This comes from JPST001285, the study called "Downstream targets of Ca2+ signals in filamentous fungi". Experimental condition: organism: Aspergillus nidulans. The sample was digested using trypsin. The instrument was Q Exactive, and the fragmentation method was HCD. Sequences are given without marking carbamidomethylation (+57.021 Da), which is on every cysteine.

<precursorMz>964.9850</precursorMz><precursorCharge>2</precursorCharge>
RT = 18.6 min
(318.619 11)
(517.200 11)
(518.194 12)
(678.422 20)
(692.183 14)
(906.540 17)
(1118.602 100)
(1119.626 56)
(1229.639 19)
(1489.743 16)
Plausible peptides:
1. YLYDQQPDIDFTVLAK (prob. 90%)
Mass error: -0.7 ppm
Explained intensity: 62%
Bonds covered: 4 of 15
Observed mass: 1927.955 Da
Interpreted peaks: 678.422 y6, 906.540 y8, 1118.602 y10, 1229.639 y11-NH3, 1489.743 y13